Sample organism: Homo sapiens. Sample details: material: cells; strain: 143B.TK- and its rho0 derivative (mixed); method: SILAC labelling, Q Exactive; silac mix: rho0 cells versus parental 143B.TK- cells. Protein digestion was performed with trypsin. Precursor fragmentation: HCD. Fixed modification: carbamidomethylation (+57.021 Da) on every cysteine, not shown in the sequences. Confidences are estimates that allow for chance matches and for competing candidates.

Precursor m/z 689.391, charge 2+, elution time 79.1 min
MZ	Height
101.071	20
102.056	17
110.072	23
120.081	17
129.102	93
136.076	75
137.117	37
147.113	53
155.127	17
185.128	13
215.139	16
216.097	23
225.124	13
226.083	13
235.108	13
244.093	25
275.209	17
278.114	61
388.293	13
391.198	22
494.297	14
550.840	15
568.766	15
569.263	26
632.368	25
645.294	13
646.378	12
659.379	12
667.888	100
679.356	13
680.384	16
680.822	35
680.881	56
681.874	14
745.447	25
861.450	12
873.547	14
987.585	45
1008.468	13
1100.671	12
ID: [+43.0058]-AYINKVEELKK
P(correct): 0.99
Modifications: carbamylation on the N-terminus; Molecular formula: C62H104N16O19; Monoisotopic mass: 1376.7664 Da; Explained intensity: 56%; Backbone bonds with an ion: 10 of 10; Measured neutral mass: 1376.767 Da; Residues the ladder does not order: none
Peak annotations:
102.056	E immonium
129.102	y1-H2O
136.076	Y immonium
147.113	y1
275.209	y2
278.114	b2
388.293	y3
391.198	b3
494.297	y8^2
550.840	y9^2
632.368	y10^2
646.378	y5
680.384	parent-H2O^2
680.881	parent-NH3^2
745.447	y6
861.450	b7
873.547	y7
987.585	y8
1100.671	y9